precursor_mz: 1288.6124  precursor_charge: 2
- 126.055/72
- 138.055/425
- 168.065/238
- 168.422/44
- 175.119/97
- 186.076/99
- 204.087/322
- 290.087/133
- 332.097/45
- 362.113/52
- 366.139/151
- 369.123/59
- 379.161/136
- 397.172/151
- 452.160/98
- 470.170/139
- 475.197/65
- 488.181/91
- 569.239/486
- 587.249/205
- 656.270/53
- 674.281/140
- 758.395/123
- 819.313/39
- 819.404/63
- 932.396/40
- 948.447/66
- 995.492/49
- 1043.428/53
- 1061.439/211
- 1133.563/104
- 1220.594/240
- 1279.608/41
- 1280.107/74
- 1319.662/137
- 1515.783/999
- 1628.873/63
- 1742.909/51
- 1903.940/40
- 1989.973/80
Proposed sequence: (fo)-TPC(cam)TVSC(cam)NIPVVSGKEC(cam)EEIIR
Confidence in the match: 0.80
Also possible: T(fo)PC(cam)TVSC(cam)NIPVVSGKEC(cam)EEIIR (prob. 0.05)
The doubt is over which residue is modified.
Source protein: Fibrinogen beta chain (Fgb, Q8K0E8)
Protein positions: 215-236
Precursor neutral mass: 2575.210 Da
Peak labels (best match):
- 126.055/72 = ?
- 138.055/425 = ?
- 168.065/238 = ?
- 168.422/44 = ?
- 175.119/97 = y1
- 186.076/99 = ?
- 204.087/322 = ?
- 290.087/133 = ?
- 332.097/45 = ?
- 362.113/52 = SC(cam)N internal
- 366.139/151 = ?
- 369.123/59 = b3-H2O
- 379.161/136 = ?
- 397.172/151 = ?
- 452.160/98 = ?
- 470.170/139 = b4-H2O
- 475.197/65 = SC(cam)NI internal
- 488.181/91 = b4
- 569.239/486 = b5-H2O
- 587.249/205 = b5
- 656.270/53 = b6-H2O
- 674.281/140 = b6
- 758.395/123 = y13^2
- 819.313/39 = ?
- 819.404/63 = y6
- 932.396/40 = ?
- 948.447/66 = y7
- 995.492/49 = y17^2
- 1043.428/53 = b9-H2O
- 1061.439/211 = b9
- 1133.563/104 = y9
- 1220.594/240 = y10
- 1279.608/41 = parent-H2O^2
- 1280.107/74 = parent-NH3^2
- 1319.662/137 = y11
- 1515.783/999 = y13
- 1628.873/63 = y14
- 1742.909/51 = y15
- 1903.940/40 = ?
- 1989.973/80 = y17

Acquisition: Organism: Mus musculus. Sample conditions: material: blood plasma. Digestion: trypsin. MS2 fragmentation method: HCD.